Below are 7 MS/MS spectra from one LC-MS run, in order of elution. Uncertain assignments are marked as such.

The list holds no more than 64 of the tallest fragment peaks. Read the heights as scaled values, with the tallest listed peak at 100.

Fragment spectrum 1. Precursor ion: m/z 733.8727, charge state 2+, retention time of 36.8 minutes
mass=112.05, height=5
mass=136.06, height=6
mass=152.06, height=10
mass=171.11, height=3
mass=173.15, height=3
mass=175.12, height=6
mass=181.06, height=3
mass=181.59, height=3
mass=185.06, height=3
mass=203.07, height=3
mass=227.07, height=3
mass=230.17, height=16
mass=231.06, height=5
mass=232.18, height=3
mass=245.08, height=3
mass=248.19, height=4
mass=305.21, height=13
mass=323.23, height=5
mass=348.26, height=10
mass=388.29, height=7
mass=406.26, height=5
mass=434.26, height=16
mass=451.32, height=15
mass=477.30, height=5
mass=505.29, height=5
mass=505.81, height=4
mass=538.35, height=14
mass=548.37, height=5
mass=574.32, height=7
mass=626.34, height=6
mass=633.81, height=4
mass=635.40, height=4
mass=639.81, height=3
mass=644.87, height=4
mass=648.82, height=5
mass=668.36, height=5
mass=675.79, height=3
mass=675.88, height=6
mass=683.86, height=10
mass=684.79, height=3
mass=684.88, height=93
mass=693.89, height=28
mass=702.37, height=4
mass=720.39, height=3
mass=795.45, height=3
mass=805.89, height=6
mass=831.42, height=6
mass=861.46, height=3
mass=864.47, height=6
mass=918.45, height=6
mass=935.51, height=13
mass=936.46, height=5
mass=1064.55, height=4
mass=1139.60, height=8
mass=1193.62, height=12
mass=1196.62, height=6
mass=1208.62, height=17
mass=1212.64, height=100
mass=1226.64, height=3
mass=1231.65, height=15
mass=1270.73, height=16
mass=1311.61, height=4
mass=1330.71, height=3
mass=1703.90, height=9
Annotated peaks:
  451.32 y1 +K[TMTpro]
  538.35 y2 +S
  795.45 y4 +QE
  434.26 b1 +[TMTpro]-E
  505.29 b2 +A
  864.47 y5-H3PO4
  935.51 y6-H3PO4
  574.32 b3-H3PO4
  702.37 b4-H3PO4
  831.42 b5-H3PO4
  918.45 b6-H3PO4
  406.26 a1
  477.30 a2
  684.88 p-H3PO4 2+
  305.21 cleaved tag
Call: [TMTpro]-EAS[Phospho]QESK[TMTpro] (very high, 99%)

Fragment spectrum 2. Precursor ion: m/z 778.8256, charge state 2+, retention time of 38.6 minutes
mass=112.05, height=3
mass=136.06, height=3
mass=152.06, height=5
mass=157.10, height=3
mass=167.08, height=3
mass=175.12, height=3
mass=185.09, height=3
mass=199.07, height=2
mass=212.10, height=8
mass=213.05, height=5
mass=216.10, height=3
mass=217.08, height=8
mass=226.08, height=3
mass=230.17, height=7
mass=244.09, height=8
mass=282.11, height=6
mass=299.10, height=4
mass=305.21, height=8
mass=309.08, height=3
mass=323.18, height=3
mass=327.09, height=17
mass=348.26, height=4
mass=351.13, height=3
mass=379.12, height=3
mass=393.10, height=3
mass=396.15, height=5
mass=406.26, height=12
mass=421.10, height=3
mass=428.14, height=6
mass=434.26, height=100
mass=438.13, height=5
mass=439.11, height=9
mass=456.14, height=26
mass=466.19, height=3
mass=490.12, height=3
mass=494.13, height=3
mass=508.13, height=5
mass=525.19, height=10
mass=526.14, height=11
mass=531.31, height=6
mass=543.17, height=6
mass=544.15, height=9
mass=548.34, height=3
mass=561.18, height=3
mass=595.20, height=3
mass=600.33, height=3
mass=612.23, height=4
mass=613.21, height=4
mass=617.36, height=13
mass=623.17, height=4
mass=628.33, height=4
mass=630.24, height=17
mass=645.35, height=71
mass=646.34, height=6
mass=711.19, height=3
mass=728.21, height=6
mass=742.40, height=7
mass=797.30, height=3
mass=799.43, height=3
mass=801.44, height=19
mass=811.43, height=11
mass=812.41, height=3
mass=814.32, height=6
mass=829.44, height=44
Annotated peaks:
  728.21 y6
  434.26 b1 +[TMTpro]-E
  531.31 b2 +P
  645.35 b3 +N
  742.40 b4 +P
  829.44 b5 +S
  217.08 y2-H2O
  630.24 y6-H3PO4
  711.19 y6-NH3
  814.32 y8-H3PO4
  628.33 b3-NH3
  811.43 b5-H2O
  812.41 b5-NH3
  406.26 a1
  617.36 a3
  801.44 a5
  157.10 PS-CO internal
  167.08 PS-H2O internal
  185.09 PS internal
  212.10 PN internal
  216.10 NE-CO internal
  226.08 NE-H2O internal
  244.09 NE internal
  494.13 PS[Phospho]DN internal
  623.17 PS[Phospho]DNE internal
  305.21 cleaved tag
Call: [TMTpro]-EPNPSPS[Phospho]DNES (moderate, 75%); [TMTpro]-EPNPSPSDNES[Phospho] (very low, 25%)
The peaks do not settle the modification site.

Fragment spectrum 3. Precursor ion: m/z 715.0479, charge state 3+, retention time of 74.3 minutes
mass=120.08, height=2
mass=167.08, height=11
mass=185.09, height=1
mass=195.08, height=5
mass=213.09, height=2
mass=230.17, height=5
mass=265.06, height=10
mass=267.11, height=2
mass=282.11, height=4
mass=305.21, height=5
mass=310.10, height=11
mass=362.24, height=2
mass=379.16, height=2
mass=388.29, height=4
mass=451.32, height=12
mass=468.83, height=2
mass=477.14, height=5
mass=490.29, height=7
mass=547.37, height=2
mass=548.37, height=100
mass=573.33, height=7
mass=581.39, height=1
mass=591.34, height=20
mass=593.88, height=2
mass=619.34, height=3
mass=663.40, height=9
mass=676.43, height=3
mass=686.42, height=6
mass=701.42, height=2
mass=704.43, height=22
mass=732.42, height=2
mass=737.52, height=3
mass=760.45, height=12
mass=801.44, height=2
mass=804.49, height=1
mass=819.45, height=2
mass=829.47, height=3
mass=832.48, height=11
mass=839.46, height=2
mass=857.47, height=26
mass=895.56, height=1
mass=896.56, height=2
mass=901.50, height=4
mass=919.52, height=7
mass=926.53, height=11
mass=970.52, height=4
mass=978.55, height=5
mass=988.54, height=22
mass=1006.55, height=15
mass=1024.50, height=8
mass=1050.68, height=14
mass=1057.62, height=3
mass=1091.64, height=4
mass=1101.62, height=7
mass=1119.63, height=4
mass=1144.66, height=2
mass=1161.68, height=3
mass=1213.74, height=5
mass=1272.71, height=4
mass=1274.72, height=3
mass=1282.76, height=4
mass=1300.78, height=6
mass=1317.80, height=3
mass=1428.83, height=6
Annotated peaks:
  451.32 y1 +K[TMTpro]
  548.37 y2 +P
  663.40 y3 +D
  760.45 y4 +P
  1024.50 y6 +PS[Phospho]
  362.24 b1 +[TMTpro]-G
  490.29 b2 +Q
  591.34 b3 +T
  704.43 b4 +L
  832.48 b5 +Q
  919.52 b6 +S
  1006.55 b7 +S
  1119.63 b8 +I
  829.47 y5-H3PO4
  926.53 y6-H3PO4
  573.33 b3-H2O
  686.42 b4-H2O
  901.50 b6-H2O
  988.54 b7-H2O
  1101.62 b8-H2O
  676.43 a4
  804.49 a5
  978.55 a7
  1091.64 a8
  185.09 PD-CO internal
  213.09 PD internal
  265.06 PS[Phospho] internal
  477.14 PS[Phospho]PD internal
  305.21 cleaved tag
Call: [TMTpro]-GQTLQSSIPS[Phospho]PDPK[TMTpro] (very high, 99%)

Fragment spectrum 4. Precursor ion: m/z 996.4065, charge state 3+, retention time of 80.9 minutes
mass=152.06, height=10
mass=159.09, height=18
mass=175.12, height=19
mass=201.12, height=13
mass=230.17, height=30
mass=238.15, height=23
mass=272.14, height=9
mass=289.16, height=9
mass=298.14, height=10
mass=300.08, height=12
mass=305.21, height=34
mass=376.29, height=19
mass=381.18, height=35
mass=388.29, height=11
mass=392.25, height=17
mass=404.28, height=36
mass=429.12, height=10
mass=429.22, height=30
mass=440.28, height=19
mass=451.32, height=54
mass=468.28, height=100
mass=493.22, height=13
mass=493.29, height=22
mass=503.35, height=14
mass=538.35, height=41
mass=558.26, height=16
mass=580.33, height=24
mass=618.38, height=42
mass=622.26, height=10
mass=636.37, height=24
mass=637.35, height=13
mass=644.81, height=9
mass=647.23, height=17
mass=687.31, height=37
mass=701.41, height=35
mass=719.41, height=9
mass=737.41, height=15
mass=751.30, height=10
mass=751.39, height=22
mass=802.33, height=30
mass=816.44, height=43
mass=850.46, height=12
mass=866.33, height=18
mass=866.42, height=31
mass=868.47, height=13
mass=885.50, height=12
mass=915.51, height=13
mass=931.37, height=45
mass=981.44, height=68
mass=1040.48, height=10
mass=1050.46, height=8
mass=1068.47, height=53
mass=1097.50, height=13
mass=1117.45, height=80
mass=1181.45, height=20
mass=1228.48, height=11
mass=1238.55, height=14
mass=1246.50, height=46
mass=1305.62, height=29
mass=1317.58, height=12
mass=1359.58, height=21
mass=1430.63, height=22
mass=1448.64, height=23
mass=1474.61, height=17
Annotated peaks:
  175.12 y1 +R
  289.16 y2 +N
  493.22 y4 +GM[Oxidation]
  622.26 y5 +E
  751.30 y6 +E
  866.33 y7 +D
  1181.45 y9 +WE
  392.25 b1 +[TMTpro]-S
  493.29 b2 +T
  580.33 b3 +S
  637.35 b4 +G
  751.39 b5 +N
  866.42 b6 +D
  981.44 b7 +D
  1068.47 b8 +S
  272.14 y2-NH3
  429.22 y4-CH4SO
  558.26 y5-CH4SO
  687.31 y6-CH4SO
  802.33 y7-CH4SO
  931.37 y8-CH4SO
  1117.45 y9-CH4SO
  1246.50 y10-CH4SO
  647.23 y10-NH3 2+
  1359.58 y11-CH4SO
  1474.61 y12-CH4SO
  1050.46 b8-H2O
  1238.55 b10-H3PO4
  1040.48 a8
  159.09 imm. W
  305.21 cleaved tag
Call: [TMTpro]-STSGNDDSTS[Phospho]LDLEWEDEEGM[Oxidation]NR (moderate, 80%); [TMTpro]-STSGNDDST[Phospho]SLDLEWEDEEGM[Oxidation]NR (very low, 15%)
The peaks do not settle the modification site.

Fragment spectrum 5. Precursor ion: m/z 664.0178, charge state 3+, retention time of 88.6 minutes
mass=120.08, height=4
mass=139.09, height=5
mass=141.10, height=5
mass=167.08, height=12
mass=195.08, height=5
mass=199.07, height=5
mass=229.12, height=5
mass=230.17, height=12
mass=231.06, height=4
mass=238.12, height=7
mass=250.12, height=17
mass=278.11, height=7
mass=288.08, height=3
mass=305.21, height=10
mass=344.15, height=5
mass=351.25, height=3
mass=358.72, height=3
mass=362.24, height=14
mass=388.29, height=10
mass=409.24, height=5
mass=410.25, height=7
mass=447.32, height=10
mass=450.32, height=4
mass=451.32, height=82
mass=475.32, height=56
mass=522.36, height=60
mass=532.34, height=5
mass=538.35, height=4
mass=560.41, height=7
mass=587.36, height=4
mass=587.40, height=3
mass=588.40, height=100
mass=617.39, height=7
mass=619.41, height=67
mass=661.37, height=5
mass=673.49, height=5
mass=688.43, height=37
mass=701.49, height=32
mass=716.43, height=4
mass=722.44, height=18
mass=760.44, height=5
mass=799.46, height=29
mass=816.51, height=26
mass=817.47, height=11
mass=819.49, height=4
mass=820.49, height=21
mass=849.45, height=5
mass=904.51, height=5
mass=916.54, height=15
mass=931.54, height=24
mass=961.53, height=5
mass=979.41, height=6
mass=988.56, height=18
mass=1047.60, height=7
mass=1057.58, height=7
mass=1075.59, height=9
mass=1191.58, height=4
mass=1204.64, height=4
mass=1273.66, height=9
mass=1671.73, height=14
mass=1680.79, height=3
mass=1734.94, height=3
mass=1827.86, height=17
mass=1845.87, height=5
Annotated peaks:
  451.32 y1 +K[TMTpro]
  522.36 y2 +A
  619.41 y3 +P
  362.24 b1 +[TMTpro]-G
  475.32 b2 +I
  588.40 b3 +L
  701.49 b4 +L
  816.51 b5 +D
  931.54 b6 +D
  988.56 b7 +G
  1075.59 b8 +S
  1204.64 b9 +E
  688.43 y4-H3PO4
  817.47 y5-H3PO4
  409.24 y5-H3PO4 2+
  904.51 y6-H3PO4
  961.53 y7-H3PO4
  1191.58 y9-H3PO4
  1057.58 b8-H2O
  1273.66 b10-H3PO4
  447.32 a2
  560.41 a3
  673.49 a4
  1047.60 a8
  229.12 LD internal
  231.06 DD internal
  288.08 DDG internal
  344.15 LDD internal
  305.21 cleaved tag
Call: [TMTpro]-GILLDDGSES[Phospho]PAK[TMTpro] (very high, 99%)

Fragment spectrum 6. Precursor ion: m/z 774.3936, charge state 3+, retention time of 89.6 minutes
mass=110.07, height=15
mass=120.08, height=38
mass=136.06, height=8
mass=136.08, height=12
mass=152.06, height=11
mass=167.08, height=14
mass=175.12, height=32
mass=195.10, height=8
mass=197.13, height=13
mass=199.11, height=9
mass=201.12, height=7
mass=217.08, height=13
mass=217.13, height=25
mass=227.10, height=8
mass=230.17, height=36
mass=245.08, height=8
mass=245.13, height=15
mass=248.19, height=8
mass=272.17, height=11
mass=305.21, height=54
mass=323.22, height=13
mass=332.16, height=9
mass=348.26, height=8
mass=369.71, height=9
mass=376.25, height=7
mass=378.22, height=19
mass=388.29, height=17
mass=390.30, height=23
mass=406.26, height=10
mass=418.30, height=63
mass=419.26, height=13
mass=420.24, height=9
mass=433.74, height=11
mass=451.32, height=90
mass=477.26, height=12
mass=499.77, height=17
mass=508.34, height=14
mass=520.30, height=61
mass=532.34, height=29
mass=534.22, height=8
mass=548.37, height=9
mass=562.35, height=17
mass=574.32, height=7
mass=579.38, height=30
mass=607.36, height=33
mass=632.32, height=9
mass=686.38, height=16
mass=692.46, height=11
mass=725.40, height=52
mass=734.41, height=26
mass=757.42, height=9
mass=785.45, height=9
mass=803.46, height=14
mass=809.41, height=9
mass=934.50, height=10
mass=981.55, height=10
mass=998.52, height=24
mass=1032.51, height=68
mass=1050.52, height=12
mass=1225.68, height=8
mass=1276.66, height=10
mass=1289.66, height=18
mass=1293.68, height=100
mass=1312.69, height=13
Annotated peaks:
  451.32 y1 +K[TMTpro]
  579.38 y2 +Q
  692.46 y3 +L
  981.55 y6 +SSD
  1225.68 y8 +PF
  406.26 b1 +[TMTpro]-T
  520.30 b2 +N
  562.35 y2-NH3
  686.38 b4-H3PO4
  998.52 b7-H3PO4
  332.16 PFS internal
  534.22 PFSSD internal
  120.08 imm. F
  305.21 cleaved tag
Call: [TMTpro]-TNPS[Phospho]PTNPFSSDLQK[TMTpro] (high, 90%); [TMTpro]-TNPSPT[Phospho]NPFSSDLQK[TMTpro] (very low, 5%)
The peaks do not settle the modification site.

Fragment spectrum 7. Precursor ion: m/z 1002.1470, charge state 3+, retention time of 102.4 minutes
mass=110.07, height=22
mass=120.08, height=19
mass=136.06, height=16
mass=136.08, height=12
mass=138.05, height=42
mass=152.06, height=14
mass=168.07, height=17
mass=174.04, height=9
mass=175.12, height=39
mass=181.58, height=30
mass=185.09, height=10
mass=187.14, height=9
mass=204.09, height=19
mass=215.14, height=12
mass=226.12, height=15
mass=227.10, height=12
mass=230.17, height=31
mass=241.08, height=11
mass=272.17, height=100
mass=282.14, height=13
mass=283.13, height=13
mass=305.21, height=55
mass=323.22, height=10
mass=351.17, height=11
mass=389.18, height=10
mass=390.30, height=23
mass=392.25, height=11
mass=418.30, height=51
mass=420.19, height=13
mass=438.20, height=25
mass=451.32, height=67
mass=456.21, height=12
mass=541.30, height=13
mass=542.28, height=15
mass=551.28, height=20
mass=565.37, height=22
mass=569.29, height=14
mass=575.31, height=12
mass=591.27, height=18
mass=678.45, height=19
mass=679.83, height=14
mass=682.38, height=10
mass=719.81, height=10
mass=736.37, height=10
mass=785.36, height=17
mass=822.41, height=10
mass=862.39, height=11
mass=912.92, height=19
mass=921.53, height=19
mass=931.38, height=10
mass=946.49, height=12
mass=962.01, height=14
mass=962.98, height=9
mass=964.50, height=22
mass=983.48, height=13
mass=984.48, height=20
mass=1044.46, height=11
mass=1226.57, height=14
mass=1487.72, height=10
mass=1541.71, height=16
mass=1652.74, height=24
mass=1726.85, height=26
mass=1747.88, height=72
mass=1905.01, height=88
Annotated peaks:
  283.13 y2 +TY
  964.50 y9
  392.25 b1 +[TMTpro]-S
  931.38 b6
  1044.46 b7 +L
  591.27 b8 2+ +H
  785.36 b12 2+
  575.31 b3-H3PO4
  946.49 b7-H3PO4
  542.28 b8-H3PO4 2+
  679.83 b11-H3PO4 2+
  719.81 b11-H2O 2+
  736.37 b12-H3PO4 2+
  1652.74 b13-H2O
  822.41 b14-H3PO4 2+
  862.39 b14-H2O 2+
  912.92 b15-H2O 2+
  110.07 imm. H
  136.08 imm. Y
  305.21 cleaved tag
Call: [TMTpro]-SNS[Phospho]SGNLHMSGLTATPTPPSSSIITY (low, 60%); [TMTpro]-SNSS[Phospho]GNLHMSGLTATPTPPSSSIITY (very low, 25%)
The peaks do not settle the modification site.

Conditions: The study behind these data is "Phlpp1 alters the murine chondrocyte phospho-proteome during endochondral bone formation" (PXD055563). Species sampled: Mus musculus. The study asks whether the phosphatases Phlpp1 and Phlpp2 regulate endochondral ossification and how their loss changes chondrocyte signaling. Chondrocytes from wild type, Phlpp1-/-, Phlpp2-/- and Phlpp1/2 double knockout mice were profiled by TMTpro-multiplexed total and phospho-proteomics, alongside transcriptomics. Experimental condition: material: chondrocytes; extract: phosphopeptide enriched (Fe-NTA); fraction: 10. Proteins were proteolysed with trypsin. The instrument in this experiment was Orbitrap Fusion Lumos.